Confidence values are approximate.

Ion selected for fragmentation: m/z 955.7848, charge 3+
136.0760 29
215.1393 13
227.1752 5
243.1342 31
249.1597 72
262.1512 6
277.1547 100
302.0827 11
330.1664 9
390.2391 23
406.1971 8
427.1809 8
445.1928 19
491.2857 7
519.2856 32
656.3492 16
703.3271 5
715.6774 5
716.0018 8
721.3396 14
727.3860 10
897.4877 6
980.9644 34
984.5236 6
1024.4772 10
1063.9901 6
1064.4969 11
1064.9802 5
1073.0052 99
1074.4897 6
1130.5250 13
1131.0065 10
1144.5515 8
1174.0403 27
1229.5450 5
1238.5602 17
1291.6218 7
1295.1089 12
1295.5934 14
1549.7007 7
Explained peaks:
y2: 262.1512
y6: 656.3492
y7: 727.3860
y9: 897.4877
y10: 984.5236
y11: 1144.5515
y12: 1291.6218
y14: 1549.7007
y18++: 980.9644
y19++: 1024.4772
y20++: 1073.0052
y21++: 1130.5250
y23++: 1238.5602
y24++: 1295.1089
b2: 277.1547
b3: 390.2391
b4: 519.2856
b6: 721.3396
b21++: 1174.0403
y20-H2O++: 1063.9901
y20-NH3++: 1064.4969
y23-H2O++: 1229.5450
b6-H2O: 703.3271
a2: 249.1597
a4: 491.2857
internal LE-CO: 215.1393
internal LL: 227.1752
internal LE: 243.1342
internal LES: 330.1664
internal LESD: 445.1928
imm(Y): 136.0760
Best candidate: YLLESDPSPNSIEEFC(cam)SGLAHGTVSR
Reliability: firm, 99%
Other possibilities: none in contention
Chemical formula: C123H189N33O44S
Error: +1.4 ppm
Intensity explained: 90%
Bond coverage: 16 of 25
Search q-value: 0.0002
Precursor neutral mass: 2864.333 Da

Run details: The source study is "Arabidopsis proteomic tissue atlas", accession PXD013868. The sample analysed here came from Arabidopsis thaliana. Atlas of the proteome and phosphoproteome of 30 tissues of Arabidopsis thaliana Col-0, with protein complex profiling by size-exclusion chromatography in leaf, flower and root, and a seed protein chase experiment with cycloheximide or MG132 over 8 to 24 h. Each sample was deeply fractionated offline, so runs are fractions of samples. Sample details: strain: Columbia-0; genotype: wild type. Enzymatic digestion was performed using trypsin. The peptide ions were fragmented by HCD; the mass spectrometer was Q Exactive HF.